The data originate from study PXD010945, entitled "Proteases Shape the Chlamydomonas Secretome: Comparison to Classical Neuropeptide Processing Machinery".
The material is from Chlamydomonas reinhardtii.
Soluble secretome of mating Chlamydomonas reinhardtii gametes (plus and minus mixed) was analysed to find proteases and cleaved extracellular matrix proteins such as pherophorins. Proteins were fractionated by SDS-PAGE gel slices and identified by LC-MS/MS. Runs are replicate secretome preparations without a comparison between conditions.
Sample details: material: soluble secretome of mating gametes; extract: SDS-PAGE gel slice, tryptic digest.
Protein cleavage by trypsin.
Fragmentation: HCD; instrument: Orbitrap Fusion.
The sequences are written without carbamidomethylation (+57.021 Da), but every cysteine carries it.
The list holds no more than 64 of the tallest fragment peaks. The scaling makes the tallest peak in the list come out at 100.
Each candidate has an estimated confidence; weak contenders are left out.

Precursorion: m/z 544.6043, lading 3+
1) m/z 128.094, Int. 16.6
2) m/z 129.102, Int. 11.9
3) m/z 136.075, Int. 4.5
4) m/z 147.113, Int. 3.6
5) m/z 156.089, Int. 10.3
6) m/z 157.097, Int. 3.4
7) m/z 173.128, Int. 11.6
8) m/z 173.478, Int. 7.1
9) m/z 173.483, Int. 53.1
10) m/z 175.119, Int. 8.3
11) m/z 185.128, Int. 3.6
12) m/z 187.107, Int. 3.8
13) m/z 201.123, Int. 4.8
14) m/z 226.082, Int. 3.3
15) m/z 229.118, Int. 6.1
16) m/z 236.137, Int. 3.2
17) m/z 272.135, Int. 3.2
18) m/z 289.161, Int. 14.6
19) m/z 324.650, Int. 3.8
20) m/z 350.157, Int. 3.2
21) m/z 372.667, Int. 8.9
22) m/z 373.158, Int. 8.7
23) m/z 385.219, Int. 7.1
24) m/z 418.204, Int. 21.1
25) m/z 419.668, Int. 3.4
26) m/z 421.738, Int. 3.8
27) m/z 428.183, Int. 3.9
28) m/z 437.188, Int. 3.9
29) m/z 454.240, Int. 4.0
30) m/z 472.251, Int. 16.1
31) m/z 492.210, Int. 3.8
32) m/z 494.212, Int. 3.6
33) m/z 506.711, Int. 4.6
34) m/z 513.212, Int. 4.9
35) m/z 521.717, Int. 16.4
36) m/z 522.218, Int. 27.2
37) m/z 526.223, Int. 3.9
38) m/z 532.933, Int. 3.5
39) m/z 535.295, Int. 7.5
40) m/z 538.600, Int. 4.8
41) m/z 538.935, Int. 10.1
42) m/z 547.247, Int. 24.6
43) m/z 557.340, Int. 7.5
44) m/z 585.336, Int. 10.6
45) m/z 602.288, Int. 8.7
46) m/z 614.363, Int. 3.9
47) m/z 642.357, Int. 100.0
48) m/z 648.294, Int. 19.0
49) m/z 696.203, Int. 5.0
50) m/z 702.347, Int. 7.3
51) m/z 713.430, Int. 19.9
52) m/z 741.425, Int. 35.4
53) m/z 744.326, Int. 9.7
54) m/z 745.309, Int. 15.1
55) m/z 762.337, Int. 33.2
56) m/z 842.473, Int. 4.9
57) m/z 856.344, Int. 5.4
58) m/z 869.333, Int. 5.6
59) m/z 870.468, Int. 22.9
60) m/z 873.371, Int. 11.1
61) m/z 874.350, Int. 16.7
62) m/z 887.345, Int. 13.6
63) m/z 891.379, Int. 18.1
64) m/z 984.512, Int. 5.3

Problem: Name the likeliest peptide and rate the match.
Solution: RLDSIGVENTEENR [0.99]

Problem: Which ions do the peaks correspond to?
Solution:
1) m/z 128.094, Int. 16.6 ?
2) m/z 129.102, Int. 11.9 int. GV-CO
3) m/z 136.075, Int. 4.5 ?
4) m/z 147.113, Int. 3.6 ?
5) m/z 156.089, Int. 10.3 ?
6) m/z 157.097, Int. 3.4 int. GV
7) m/z 173.128, Int. 11.6 int. SI-CO
8) m/z 173.478, Int. 7.1 ?
9) m/z 173.483, Int. 53.1 ?
10) m/z 175.119, Int. 8.3 y(1)
11) m/z 185.128, Int. 3.6 ?
12) m/z 187.107, Int. 3.8 ?
13) m/z 201.123, Int. 4.8 int. SI
14) m/z 226.082, Int. 3.3 ?
15) m/z 229.118, Int. 6.1 int. LD
16) m/z 236.137, Int. 3.2 ?
17) m/z 272.135, Int. 3.2 y(2)-NH3
18) m/z 289.161, Int. 14.6 y(2)
19) m/z 324.650, Int. 3.8 y(5) 2+
20) m/z 350.157, Int. 3.2 ?
21) m/z 372.667, Int. 8.9 y(6)-H2O 2+
22) m/z 373.158, Int. 8.7 y(6)-NH3 2+
23) m/z 385.219, Int. 7.1 b(3)
24) m/z 418.204, Int. 21.1 y(3)
25) m/z 419.668, Int. 3.4 ?
26) m/z 421.738, Int. 3.8 ?
27) m/z 428.183, Int. 3.9 ?
28) m/z 437.188, Int. 3.9 y(7)-H2O 2+
29) m/z 454.240, Int. 4.0 b(4)-H2O
30) m/z 472.251, Int. 16.1 b(4)
31) m/z 492.210, Int. 3.8 ?
32) m/z 494.212, Int. 3.6 ?
33) m/z 506.711, Int. 4.6 ?
34) m/z 513.212, Int. 4.9 ?
35) m/z 521.717, Int. 16.4 ?
36) m/z 522.218, Int. 27.2 ?
37) m/z 526.223, Int. 3.9 ?
38) m/z 532.933, Int. 3.5 ?
39) m/z 535.295, Int. 7.5 ?
40) m/z 538.600, Int. 4.8 p-H2O 3+
41) m/z 538.935, Int. 10.1 ?
42) m/z 547.247, Int. 24.6 y(4)
43) m/z 557.340, Int. 7.5 a(5)
44) m/z 585.336, Int. 10.6 b(5)
45) m/z 602.288, Int. 8.7 ?
46) m/z 614.363, Int. 3.9 a(6)
47) m/z 642.357, Int. 100.0 b(6)
48) m/z 648.294, Int. 19.0 y(5)
49) m/z 696.203, Int. 5.0 ?
50) m/z 702.347, Int. 7.3 ?
51) m/z 713.430, Int. 19.9 a(7)
52) m/z 741.425, Int. 35.4 b(7)
53) m/z 744.326, Int. 9.7 y(6)-H2O
54) m/z 745.309, Int. 15.1 y(6)-NH3
55) m/z 762.337, Int. 33.2 y(6)
56) m/z 842.473, Int. 4.9 a(8)
57) m/z 856.344, Int. 5.4 ?
58) m/z 869.333, Int. 5.6 ?
59) m/z 870.468, Int. 22.9 b(8)
60) m/z 873.371, Int. 11.1 y(7)-H2O
61) m/z 874.350, Int. 16.7 y(7)-NH3
62) m/z 887.345, Int. 13.6 ?
63) m/z 891.379, Int. 18.1 y(7)
64) m/z 984.512, Int. 5.3 b(9)

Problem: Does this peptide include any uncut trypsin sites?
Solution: The sequence shows 1: after R1.

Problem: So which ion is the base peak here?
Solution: Assignment for m/z 642.357: b(6), i.e. the first 6 residues (RLDSIG), charge 1+.

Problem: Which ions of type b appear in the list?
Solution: b3, b4, b5, b6, b7, b8 and b9.

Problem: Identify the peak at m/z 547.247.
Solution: The ion observed at m/z 547.247 is y(4). It represents the last 4 residues (EENR), charge 1+.